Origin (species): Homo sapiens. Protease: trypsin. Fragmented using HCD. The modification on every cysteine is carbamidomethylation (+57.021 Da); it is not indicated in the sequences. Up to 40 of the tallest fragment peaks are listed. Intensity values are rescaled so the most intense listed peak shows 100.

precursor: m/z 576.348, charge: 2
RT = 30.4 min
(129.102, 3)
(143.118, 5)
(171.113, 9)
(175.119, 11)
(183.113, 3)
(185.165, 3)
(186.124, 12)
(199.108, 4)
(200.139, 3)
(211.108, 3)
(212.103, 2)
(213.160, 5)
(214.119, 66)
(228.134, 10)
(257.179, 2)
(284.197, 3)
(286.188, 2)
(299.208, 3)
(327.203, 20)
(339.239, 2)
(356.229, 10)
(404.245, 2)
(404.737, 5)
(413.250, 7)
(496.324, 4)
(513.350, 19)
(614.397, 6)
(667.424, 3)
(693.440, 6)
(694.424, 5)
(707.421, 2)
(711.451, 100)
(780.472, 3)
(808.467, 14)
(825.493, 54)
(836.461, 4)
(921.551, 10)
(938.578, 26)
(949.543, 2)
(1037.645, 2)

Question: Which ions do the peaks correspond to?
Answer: 175.119 = y1, 513.350 = y4, 614.397 = y5, 711.451 = y6, 356.229 = y6^2, 825.493 = y7, 413.250 = y7^2, 938.578 = y8, 1037.645 = y9, 214.119 = b2, 327.203 = b3, 286.188 = y2-17, 496.324 = y4-17, 693.440 = y6-18, 694.424 = y6-17, 808.467 = y7-17, 404.245 = y7-18^2, 404.737 = y7-17^2, 921.551 = y8-17, 186.124 = a2, 299.208 = a3, 171.113 = int PT-28, 185.165 = int VL-28, 199.108 = int PT, 200.139 = int LN-28, 212.103 = int NP, 213.160 = int VL, 228.134 = int LN, 339.239 = int PIK

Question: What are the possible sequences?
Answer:
- [Carbamyl]-AVLNPTPIKR | 99%

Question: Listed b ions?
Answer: b2 and b3.

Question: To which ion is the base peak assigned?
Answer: The ion y6 gives the peak at m/z 711.451; it corresponds to the last 6 residues (PTPIKR), charge 1+.